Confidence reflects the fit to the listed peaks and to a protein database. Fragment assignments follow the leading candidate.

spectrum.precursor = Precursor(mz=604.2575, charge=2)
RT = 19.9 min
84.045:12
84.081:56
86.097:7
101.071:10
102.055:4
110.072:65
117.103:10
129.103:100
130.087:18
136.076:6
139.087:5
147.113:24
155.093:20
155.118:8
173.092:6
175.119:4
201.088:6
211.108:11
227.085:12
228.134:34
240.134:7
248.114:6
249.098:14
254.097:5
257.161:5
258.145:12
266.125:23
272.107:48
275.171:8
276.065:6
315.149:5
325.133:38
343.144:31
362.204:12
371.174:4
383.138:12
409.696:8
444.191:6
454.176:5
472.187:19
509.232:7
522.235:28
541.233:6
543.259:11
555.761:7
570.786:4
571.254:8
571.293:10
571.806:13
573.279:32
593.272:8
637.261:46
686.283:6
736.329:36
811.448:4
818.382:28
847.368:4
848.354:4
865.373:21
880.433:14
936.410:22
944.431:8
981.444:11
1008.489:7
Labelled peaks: 147.113 y1; 275.171 y2; 362.204 y3; 522.235 y4; 637.261 y5; 736.329 y6; 865.373 y7; 936.410 y8; 272.107 b2; 343.144 b3; 472.187 b4; 571.254 b5; 686.283 b6; 129.103 y1-H2O; 130.087 y1-NH3; 257.161 y2-H2O; 258.145 y2-NH3; 847.368 y7-H2O; 254.097 b2-H2O; 325.133 b3-H2O; 454.176 b4-H2O; 315.149 a3; 444.191 a4; 543.259 a5; 84.045 immonium E-H2O; 84.081 immonium K-NH3; 101.071 immonium Q; 102.055 immonium E
Leading candidate: C[Pyro-carbamidomethyl]KAEVDC[Carbamidomethyl]SQK
Confidence: fair, 75%
Observed mass: 1206.500 Da

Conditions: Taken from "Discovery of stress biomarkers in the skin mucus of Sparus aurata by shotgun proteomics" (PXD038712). In terms of species, the sample is from Sparus aurata. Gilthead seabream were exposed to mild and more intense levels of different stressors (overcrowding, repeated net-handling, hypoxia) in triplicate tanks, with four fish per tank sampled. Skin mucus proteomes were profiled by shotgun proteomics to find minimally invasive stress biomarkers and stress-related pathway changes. Proteins were proteolysed with trypsin. MS instrument: Q Exactive.